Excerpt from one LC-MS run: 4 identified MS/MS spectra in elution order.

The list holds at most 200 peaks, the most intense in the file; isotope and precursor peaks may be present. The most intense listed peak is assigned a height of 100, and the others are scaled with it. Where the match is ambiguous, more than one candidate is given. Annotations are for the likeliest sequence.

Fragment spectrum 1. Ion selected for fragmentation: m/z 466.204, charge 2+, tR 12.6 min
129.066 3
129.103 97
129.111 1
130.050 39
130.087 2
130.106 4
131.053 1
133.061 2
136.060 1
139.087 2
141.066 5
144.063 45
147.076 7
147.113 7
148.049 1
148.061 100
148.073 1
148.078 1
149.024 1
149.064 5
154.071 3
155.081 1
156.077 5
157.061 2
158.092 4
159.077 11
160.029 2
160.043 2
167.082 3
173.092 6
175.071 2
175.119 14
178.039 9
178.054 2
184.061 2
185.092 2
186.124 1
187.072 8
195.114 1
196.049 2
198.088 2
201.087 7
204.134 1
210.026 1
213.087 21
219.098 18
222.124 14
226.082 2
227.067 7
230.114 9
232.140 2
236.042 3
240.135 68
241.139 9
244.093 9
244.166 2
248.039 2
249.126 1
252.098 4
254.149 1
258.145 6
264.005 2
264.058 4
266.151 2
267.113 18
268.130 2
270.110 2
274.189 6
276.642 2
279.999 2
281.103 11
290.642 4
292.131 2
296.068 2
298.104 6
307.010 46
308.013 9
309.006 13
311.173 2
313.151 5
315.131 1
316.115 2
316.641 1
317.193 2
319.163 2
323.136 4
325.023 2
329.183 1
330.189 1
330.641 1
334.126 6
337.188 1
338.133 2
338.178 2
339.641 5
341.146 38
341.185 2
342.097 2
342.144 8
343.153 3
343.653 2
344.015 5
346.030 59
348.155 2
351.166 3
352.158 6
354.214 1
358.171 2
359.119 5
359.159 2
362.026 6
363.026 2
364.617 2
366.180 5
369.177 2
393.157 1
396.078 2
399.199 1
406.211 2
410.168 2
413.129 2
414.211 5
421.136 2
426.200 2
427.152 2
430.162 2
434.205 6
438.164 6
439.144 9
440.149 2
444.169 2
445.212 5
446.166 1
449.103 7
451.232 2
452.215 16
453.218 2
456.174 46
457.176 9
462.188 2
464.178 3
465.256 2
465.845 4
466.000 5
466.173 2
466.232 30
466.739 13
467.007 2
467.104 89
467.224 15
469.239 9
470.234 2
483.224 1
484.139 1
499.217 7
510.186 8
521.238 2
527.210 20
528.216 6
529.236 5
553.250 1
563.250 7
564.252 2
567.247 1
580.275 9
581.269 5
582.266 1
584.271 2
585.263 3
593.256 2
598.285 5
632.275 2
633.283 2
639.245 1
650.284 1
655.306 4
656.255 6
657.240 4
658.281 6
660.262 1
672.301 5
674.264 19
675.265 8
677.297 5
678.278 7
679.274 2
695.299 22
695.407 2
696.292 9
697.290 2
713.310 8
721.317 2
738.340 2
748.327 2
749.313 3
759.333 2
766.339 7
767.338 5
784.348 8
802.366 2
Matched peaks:
| m/z | ion |
|---|---|
| 130.05 | y1-H2O |
| 131.05 | y1-H2O isotope |
| 148.06 | y1 |
| 201.09 | y2-H2O |
| 219.10 | y2 |
| 240.14 | b2-H2O |
| 241.14 | b2-H2O isotope |
| 258.15 | b2 |
| 290.64 | b5-H2O(2+) |
| 315.13 | int QDA |
| 316.12 | y3-H2O |
| 334.13 | y3 |
| 337.19 | b3-H2O |
| 341.15 | int PDQ |
| 341.19 | int KPD |
| 348.16 | b6-H2O(2+) |
| 359.12 | int DQD |
| 444.17 | y4-H2O |
| 452.22 | b4-H2O |
| 453.22 | b4-H2O isotope |
| 456.17 | int PDQD |
| 457.18 | int PDQD isotope |
| 462.19 | y4 |
| 469.24 | int KPDQ |
| 527.21 | int PDQDA |
| 528.22 | int PDQDA isotope |
| 580.28 | b5-H2O |
| 598.29 | b5 |
| 656.26 | y6-H2O |
| 657.24 | y6-NH3 |
| 674.26 | y6 |
| 675.27 | y6 isotope |
| 695.30 | b6-H2O |
| 696.29 | b6-NH3 |
| 697.29 | b6-NH3 isotope |
| 713.31 | b6 |
| 766.34 | b7-H2O |
| 767.34 | b7-H2O isotope |
| 784.35 | b7 |
| 802.37 | y7 |
Assignment: EKPDQDAE
Confidence in the match: 0.98
Cleavages seen: 6 of 7

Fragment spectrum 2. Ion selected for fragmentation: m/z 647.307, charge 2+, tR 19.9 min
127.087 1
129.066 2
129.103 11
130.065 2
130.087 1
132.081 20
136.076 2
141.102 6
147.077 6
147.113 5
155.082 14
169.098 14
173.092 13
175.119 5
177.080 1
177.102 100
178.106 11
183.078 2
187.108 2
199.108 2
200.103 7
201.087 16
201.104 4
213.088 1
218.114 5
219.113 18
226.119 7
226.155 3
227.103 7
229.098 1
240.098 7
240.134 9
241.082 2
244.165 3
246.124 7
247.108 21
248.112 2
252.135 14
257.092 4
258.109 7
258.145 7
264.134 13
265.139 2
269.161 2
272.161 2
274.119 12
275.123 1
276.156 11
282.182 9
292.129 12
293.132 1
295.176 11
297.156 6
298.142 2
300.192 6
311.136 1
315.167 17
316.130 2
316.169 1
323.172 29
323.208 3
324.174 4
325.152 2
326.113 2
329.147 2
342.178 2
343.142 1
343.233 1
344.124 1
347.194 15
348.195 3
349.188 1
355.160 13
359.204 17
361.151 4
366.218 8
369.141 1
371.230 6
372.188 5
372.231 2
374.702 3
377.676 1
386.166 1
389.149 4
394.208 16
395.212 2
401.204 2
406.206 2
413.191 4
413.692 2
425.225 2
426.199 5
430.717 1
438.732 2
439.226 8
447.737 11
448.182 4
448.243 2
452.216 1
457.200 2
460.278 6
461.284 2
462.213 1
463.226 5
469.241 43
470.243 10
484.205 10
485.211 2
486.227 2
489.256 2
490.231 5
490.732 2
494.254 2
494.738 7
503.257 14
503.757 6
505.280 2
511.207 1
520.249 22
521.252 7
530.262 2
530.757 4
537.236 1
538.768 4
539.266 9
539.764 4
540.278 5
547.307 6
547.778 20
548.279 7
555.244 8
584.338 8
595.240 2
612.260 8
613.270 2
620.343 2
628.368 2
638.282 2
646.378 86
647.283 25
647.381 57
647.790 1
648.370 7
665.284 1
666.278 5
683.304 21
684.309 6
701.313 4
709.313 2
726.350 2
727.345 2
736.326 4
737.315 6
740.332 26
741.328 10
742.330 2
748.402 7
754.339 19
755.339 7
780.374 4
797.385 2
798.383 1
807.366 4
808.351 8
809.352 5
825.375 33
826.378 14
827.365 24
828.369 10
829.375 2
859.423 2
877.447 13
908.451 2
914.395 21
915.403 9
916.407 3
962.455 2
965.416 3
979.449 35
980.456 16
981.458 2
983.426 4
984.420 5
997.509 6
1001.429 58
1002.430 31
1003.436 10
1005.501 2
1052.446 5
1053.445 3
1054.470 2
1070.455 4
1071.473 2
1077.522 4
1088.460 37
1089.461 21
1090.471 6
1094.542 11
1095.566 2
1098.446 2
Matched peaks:
| m/z | ion |
|---|---|
| 129.07 | y2-H2O |
| 141.10 | a2 |
| 147.08 | y2 |
| 169.10 | b2 |
| 200.10 | y3-H2O |
| 218.11 | y3 |
| 226.12 | int APG |
| 240.13 | int AAP |
| 252.14 | int PGP |
| 297.16 | y4-H2O |
| 298.14 | b3 |
| 311.14 | int EQA-H2O |
| 315.17 | y4 |
| 316.17 | y4 isotope |
| 323.17 | int APGP |
| 324.17 | int APGP isotope |
| 329.15 | int EQA |
| 355.16 | int PEQ |
| 372.19 | y5 |
| 386.17 | int QEQ |
| 394.21 | int PGPAA |
| 395.21 | int PGPAA isotope |
| 426.20 | b4 |
| 469.24 | y6 |
| 470.24 | y6 isotope |
| 484.21 | int PEQE |
| 485.21 | int PEQE isotope |
| 537.24 | b5-H2O |
| 540.28 | y7 |
| 555.24 | b5 |
| 612.26 | int PEQEQ |
| 665.28 | b6-H2O |
| 666.28 | b6-NH3 |
| 683.30 | b6 |
| 684.31 | b6 isotope |
| 736.33 | b7-H2O |
| 737.32 | b7-NH3 |
| 754.34 | b7 |
| 755.34 | b7 isotope |
| 797.39 | a8 |
| 798.38 | a8 isotope |
| 807.37 | b8-H2O |
| 808.35 | b8-NH3 |
| 809.35 | b8-NH3 isotope |
| 825.38 | b8 |
| 826.38 | b8 isotope |
| 979.45 | b10 |
| 980.46 | b10 isotope |
| 981.46 | b10 2nd isotope |
Assignment: APEQEQAAPGPAAG
Confidence in the match: 0.99
Cleavages seen: 11 of 13

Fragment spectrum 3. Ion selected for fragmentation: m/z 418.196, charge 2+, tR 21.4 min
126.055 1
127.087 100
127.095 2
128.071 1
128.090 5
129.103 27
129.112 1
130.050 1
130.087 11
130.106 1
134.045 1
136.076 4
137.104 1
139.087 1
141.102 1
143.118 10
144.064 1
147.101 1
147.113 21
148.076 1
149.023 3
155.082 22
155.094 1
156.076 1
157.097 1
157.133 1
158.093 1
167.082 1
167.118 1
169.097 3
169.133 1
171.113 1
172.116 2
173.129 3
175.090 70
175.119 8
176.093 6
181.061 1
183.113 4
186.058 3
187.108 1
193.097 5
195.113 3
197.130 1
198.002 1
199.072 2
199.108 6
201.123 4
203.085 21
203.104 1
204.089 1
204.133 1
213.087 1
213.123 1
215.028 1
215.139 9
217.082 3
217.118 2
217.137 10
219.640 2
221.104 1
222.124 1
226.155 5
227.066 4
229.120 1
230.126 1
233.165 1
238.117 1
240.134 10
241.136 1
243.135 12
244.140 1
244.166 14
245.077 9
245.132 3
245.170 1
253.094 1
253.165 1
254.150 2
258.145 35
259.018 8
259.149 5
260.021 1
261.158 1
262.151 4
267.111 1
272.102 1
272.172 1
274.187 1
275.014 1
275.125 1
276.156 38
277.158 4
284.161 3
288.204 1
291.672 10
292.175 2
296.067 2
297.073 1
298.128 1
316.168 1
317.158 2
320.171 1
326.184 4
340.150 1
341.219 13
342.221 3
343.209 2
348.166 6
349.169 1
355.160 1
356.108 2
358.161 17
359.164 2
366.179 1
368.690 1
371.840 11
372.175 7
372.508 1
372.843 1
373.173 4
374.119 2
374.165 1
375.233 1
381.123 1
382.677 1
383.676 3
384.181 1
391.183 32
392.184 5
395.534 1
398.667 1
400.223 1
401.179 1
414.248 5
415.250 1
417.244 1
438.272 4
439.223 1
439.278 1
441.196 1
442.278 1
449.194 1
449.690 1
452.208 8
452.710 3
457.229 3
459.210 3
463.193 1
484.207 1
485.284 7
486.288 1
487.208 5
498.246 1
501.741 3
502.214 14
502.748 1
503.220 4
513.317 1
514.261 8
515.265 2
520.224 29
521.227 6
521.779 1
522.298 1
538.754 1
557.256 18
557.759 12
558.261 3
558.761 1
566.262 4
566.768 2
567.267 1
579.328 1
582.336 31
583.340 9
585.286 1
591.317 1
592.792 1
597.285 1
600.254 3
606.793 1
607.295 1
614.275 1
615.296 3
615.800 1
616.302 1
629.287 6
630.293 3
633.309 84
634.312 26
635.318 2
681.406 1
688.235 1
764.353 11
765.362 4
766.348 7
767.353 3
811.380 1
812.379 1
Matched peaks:
| m/z | ion |
|---|---|
| 129.10 | y1-H2O |
| 130.09 | y1-NH3 |
| 147.11 | y1 |
| 175.09 | a2 |
| 176.09 | a2 isotope |
| 203.09 | b2 |
| 204.09 | b2 isotope |
| 215.14 | int LE-CO |
| 217.08 | int EN(+0.98)-CO |
| 217.14 | int ML-CO |
| 227.07 | int EN(+0.98)-H2O |
| 243.14 | int LE |
| 244.14 | int LE isotope |
| 245.08 | int EN(+0.98) |
| 245.13 | int ML |
| 258.15 | y2-H2O |
| 259.15 | y2-H2O isotope |
| 276.16 | y2 |
| 277.16 | y2 isotope |
| 316.17 | b3 |
| 317.16 | y5(2+) |
| 340.15 | int LEN(+0.98)-H2O |
| 356.11 | int EN(+0.98)E-H2O |
| 358.16 | int LEN(+0.98) |
| 359.16 | int LEN(+0.98) isotope |
| 373.17 | y3-H2O |
| 374.12 | int EN(+0.98)E |
| 374.17 | y6-NH3(2+) |
| 382.68 | y6(2+) |
| 391.18 | y3 |
| 392.18 | y3 isotope |
| 502.21 | y4-H2O |
| 503.22 | y4-H2O isotope |
| 520.22 | y4 |
| 521.23 | y4 isotope |
| 615.30 | y5-H2O |
| 616.30 | y5-H2O isotope |
| 633.31 | y5 |
| 634.31 | y5 isotope |
| 635.32 | y5 2nd isotope |
| 764.35 | y6 |
| 765.36 | y6 isotope |
Assignment: AMLEN(+0.98)EK
Confidence in the match: 0.99
Cleavages seen: 6 of 6

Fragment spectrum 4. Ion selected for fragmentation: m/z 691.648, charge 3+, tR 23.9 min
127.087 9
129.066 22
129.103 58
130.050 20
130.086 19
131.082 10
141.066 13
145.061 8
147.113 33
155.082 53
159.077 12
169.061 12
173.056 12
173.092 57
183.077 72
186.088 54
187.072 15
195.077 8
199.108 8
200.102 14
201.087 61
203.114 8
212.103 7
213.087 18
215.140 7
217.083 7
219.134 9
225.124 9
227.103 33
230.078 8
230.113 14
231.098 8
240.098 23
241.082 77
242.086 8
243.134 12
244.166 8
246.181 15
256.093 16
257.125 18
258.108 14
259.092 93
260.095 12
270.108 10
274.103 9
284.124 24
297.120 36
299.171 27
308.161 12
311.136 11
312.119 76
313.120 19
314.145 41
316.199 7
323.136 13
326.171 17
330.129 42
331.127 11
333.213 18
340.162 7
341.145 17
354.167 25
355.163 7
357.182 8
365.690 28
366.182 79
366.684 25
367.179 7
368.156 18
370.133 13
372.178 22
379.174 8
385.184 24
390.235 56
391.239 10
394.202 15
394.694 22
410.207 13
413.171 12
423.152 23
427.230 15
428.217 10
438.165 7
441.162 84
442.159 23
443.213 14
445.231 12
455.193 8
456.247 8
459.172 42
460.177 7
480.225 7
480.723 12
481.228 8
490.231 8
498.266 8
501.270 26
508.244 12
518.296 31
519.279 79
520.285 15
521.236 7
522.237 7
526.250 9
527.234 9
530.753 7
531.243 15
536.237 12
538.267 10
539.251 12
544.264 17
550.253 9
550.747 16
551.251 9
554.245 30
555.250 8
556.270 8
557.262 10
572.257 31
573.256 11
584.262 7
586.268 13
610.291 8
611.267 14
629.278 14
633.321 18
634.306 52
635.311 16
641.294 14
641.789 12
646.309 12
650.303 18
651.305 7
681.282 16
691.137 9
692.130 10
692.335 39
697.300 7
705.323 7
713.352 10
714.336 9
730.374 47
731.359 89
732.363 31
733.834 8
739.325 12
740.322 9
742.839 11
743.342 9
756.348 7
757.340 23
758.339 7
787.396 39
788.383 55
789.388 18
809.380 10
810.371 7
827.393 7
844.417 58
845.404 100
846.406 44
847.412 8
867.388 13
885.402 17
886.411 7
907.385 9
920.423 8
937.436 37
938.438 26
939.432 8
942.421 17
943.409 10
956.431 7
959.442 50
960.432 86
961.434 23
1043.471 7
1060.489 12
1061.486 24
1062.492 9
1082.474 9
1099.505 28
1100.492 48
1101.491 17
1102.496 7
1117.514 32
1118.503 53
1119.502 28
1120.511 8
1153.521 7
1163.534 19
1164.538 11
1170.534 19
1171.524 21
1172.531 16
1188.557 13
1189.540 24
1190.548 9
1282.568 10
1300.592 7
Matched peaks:
| m/z | ion |
|---|---|
| 127.09 | int GP-CO |
| 129.07 | int AG |
| 129.10 | y1-H2O |
| 130.09 | y1-NH3 |
| 131.08 | int GT-CO |
| 141.07 | int GT-H2O |
| 145.06 | int GS |
| 147.11 | y1 |
| 155.08 | int GP |
| 159.08 | int GT |
| 173.06 | int N(+0.98)G |
| 173.09 | a2 |
| 183.08 | b2-H2O |
| 186.09 | int GQ |
| 200.10 | int QA |
| 201.09 | b2 |
| 212.10 | int GGP |
| 213.09 | int PD |
| 215.14 | int EL-CO |
| 217.08 | int TN(+0.98) |
| 225.12 | int EL-H2O |
| 230.08 | int N(+0.98)GG |
| 230.11 | int AGT |
| 231.10 | int EE-CO |
| 241.08 | int EE-H2O |
| 242.09 | int EE-H2O isotope |
| 243.13 | int EL |
| 246.18 | y2 |
| 256.09 | int GTN(+0.98)-H2O |
| 257.13 | int QQ |
| 259.09 | int EE |
| 260.10 | int EE isotope |
| 270.11 | int GPD |
| 274.10 | int GTN(+0.98) |
| 299.17 | int LGQ |
| 308.16 | y6-H2O(2+) |
| 312.12 | b3-H2O |
| 313.12 | b3-H2O isotope |
| 314.15 | int GQQ |
| 330.13 | b3 |
| 331.13 | int GTN(+0.98)G |
| 333.21 | y3 |
| 341.15 | int PDQ |
| 354.17 | int EEL-H2O |
| 365.69 | y7(2+) |
| 372.18 | int EEL |
| 385.18 | int GQQA |
| 390.24 | y4 |
| 391.24 | y4 isotope |
| 394.20 | y8(2+) |
| 427.23 | int LGQQ |
| 428.22 | int ELGQ |
| 441.16 | b4-H2O |
| 443.21 | int AEEL |
| 459.17 | b4 |
| 460.18 | b4 isotope |
| 480.23 | y10(2+) |
| 501.27 | y5-NH3 |
| 518.30 | y5 |
| 522.24 | y11-NH3(2+) |
| 530.75 | y11(2+) |
| 544.26 | a5 |
| 550.25 | y12-H2O(2+) |
| 550.75 | y12-NH3(2+) |
| 551.25 | y12-NH3(2+) isotope |
| 554.25 | b5-H2O |
| 555.25 | b5-H2O isotope |
| 572.26 | b5 |
| 573.26 | b5 isotope |
| 586.27 | y13-NH3(2+) |
| 611.27 | b6-H2O |
| 629.28 | b6 |
| 633.32 | y6 |
| 713.35 | y7-NH3 |
| 730.37 | y7 |
| 739.33 | b7-H2O |
| 740.32 | b7-H2O isotope |
| 742.84 | y16-NH3(2+) |
| 743.34 | y16-NH3(2+) isotope |
| 757.34 | b7 |
| 758.34 | b7 isotope |
| 787.40 | y8 |
| 827.39 | y9-NH3 |
| 844.42 | y9 |
| 867.39 | b8-H2O |
| 885.40 | b8 |
| 886.41 | b8 isotope |
| 942.42 | y10-NH3 |
| 956.43 | b9 |
| 959.44 | y10 |
| 1043.47 | y11-NH3 |
| 1060.49 | y11 |
| 1099.51 | y12-H2O |
| 1100.49 | y12-NH3 |
| 1101.49 | y12-NH3 isotope |
| 1102.50 | y12-NH3 2nd isotope |
| 1117.51 | y12 |
| 1170.53 | y13-H2O |
| 1171.52 | y13-NH3 |
| 1172.53 | y13-NH3 isotope |
| 1188.56 | y13 |
Assignment: EAEELGQQAGTN(+0.98)GGPDQGSVK
Confidence in the match: 0.85
Close rivals: EAEELGQQAGTNGGPDQ(+0.98)GSVK (confidence 0.10)
The fragments leave the site open.
Cleavages seen: 19 of 20

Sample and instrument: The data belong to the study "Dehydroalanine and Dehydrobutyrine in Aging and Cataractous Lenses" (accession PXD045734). The biological source of the sample is Homo sapiens. The study quantifies dehydroalanine and dehydrobutyrine modifications on human lens proteins as a function of donor age and age-related nuclear cataract. Lenses from donors of different age groups, with or without cataract, were dissected into regions and fractionated by solubility before label-free proteomics. Experimental condition: material: lens fiber cells; extract: urea-insoluble fraction. The peptides come from proteins digested with trypsin. How were the spectra acquired? On Q Exactive, using HCD.